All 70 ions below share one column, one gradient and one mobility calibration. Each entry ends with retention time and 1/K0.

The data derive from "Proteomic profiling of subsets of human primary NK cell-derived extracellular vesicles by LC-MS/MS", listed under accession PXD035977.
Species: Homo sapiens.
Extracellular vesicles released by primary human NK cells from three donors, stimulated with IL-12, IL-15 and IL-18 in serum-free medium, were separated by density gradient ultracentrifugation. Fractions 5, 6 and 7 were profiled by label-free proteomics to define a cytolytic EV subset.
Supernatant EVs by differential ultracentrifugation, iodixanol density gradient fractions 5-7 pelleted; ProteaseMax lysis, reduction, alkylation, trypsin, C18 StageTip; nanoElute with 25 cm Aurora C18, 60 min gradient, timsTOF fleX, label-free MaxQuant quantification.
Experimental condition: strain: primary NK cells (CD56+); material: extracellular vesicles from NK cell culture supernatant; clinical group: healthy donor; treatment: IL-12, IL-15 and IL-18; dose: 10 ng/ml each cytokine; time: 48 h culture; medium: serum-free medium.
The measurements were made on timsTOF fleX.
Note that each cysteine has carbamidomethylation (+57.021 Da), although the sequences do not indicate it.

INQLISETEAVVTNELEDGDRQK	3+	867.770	46.2	1.084
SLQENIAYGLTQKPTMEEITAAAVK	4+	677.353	39.0	0.939
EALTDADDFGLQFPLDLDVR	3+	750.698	57.2	0.928
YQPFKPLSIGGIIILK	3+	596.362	47.2	0.900
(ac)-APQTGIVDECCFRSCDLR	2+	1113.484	33.2	1.197
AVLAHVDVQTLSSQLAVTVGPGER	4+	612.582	40.6	0.904
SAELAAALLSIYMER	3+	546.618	54.9	0.900
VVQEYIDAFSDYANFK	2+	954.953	44.6	1.141
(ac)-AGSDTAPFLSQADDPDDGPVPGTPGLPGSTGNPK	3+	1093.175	45.9	1.157
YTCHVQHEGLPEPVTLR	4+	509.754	19.1	0.861
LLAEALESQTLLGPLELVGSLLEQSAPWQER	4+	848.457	65.6	1.058
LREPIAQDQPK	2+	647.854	9.5	0.958
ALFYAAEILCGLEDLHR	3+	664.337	55.4	0.914
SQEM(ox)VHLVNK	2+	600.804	8.5	0.899
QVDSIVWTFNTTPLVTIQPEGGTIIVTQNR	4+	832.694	57.0	1.045
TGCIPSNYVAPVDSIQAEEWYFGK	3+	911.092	47.3	1.070
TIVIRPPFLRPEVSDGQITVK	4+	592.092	34.1	0.925
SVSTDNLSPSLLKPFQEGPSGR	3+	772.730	32.9	0.927
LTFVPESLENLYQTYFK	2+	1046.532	58.5	1.218
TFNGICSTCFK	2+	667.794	21.9	0.960
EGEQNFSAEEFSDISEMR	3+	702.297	35.1	0.943
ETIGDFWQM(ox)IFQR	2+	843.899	57.1	1.074
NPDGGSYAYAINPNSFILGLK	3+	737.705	50.2	0.992
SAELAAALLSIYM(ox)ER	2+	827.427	49.9	1.161
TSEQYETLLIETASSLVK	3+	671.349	54.9	0.937
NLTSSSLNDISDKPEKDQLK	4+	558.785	18.3	0.861
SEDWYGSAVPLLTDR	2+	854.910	41.3	1.099
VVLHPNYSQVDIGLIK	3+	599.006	30.9	0.906
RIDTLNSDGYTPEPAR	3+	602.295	17.3	0.880
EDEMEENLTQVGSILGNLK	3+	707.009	52.6	0.951
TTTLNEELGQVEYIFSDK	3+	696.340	51.0	0.922
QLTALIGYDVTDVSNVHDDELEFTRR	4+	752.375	41.0	1.010
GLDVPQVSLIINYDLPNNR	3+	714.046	51.2	0.951
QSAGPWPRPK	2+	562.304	9.7	0.866
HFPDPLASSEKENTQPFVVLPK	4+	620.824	33.6	0.914
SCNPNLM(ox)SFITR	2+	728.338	27.1	1.007
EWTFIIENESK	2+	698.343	34.7	0.984
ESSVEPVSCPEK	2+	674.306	10.7	0.915
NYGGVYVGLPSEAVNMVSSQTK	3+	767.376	41.8	0.984
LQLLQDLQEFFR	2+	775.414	59.0	1.037
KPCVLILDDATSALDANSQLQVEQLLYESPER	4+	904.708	53.8	0.968
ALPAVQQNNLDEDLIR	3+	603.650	31.9	0.868
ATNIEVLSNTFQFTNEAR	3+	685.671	40.0	0.933
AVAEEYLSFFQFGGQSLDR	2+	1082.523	53.7	1.236
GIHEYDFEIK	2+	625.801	21.3	0.957
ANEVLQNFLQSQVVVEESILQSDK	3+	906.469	57.9	1.123
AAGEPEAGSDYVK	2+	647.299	11.2	0.919
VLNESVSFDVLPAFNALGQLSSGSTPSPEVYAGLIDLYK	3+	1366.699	64.5	1.200
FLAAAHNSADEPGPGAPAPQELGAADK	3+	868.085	22.5	0.970
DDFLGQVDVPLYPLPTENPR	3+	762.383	53.7	0.914
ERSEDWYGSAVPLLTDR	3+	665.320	35.0	0.872
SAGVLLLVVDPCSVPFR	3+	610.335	54.3	0.925
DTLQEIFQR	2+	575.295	32.3	0.892
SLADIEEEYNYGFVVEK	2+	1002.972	42.6	1.167
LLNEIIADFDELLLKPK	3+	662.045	60.8	0.950
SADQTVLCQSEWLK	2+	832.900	30.3	1.058
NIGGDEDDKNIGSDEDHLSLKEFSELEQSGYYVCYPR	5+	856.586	39.7	1.032
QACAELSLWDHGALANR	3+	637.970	28.3	0.907
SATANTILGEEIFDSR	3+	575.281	37.3	0.874
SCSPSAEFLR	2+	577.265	18.6	0.877
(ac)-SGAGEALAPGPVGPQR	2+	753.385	25.0	1.049
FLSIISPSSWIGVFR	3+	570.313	59.7	0.859
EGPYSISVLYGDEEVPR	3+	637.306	36.9	0.929
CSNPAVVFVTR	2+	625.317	23.9	0.922
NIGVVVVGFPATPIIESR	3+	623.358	49.4	0.904
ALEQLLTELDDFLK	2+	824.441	63.0	1.121
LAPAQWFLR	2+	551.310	36.3	0.859
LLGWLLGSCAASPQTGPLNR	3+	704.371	46.5	0.946
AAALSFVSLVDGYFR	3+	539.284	57.1	0.876
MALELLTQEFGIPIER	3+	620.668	56.5	0.902